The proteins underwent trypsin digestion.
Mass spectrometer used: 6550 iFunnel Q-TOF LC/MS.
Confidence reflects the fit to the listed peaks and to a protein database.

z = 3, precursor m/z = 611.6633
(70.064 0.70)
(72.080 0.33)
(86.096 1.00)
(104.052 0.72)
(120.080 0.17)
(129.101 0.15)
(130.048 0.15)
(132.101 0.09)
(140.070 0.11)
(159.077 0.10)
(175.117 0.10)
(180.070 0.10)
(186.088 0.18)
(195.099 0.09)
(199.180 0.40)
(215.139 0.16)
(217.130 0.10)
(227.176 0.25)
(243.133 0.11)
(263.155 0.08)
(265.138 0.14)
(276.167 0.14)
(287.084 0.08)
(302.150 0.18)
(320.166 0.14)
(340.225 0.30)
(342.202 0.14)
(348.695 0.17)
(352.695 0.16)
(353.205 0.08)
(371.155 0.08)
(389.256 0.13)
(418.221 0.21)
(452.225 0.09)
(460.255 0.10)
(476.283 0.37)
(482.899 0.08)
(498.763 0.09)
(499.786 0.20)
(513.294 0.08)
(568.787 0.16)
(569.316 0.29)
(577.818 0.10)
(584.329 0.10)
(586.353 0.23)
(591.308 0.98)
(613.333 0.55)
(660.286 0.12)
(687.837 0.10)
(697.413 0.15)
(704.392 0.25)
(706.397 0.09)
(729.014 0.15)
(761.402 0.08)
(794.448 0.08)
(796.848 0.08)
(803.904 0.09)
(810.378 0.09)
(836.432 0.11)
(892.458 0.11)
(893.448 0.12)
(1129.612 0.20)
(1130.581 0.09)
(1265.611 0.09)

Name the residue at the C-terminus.
Arginine, written R.

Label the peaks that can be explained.
70.064 (Imm-P); 86.096 (Imm-L/I); 104.052 (Imm-M); 120.080 (Imm-F); 175.117 (y1); 199.180 (a2); 215.139 (int(LT)); 227.176 (b2); 276.167 (y2); 302.150 (int(PFG)); 342.202 (int(LLD)); 352.695 (y6++); 389.256 (y3); 418.221 (y7++); 476.283 (y4); 568.787 (y10++); 591.308 (y5); 697.413 (b6); 704.392 (y6); 803.904 (y14++); 892.458 (y8); 1129.612 (b10); 1265.611 (y11)

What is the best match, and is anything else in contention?
LLLLDEPFGMLDSLTR [secure]